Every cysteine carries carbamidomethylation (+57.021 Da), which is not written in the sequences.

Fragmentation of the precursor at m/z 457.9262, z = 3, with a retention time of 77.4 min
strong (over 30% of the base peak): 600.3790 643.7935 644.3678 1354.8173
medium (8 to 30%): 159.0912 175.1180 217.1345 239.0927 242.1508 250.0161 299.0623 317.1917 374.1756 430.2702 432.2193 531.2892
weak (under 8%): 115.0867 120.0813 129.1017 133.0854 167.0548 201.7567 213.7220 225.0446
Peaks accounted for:
y1 175.1180
y3 317.1917
y4 432.2193
y5 531.2892
y6 644.3678
b3 242.1508
a2 115.0867
Imm-F 120.0813
Best candidate: AAVLPFELVDAAR, 99%
Chemical formula: C63H102N16O18; Theoretical neutral mass: 1370.7558 Da; Mass error: +0.7 ppm; Explained intensity: 32%; Bonds covered: 6 of 12; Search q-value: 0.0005; Protein match: aspartate--tRNA ligase (CHLRE_06g279150v5, A8J1X8); Position in protein: 189-201; Measured neutral mass: 1370.757 Da; Stretches of unproven order: A1-V3, L4-E7

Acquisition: The sample was sourced from Chlamydomonas reinhardtii. Recorded for this sample: material: cells, membrane-enriched pellet; treatment: UV-B; time: 16 h; medium: High Salt Medium. For digestion, trypsin was used. Instrument for these spectra: Q Exactive HF.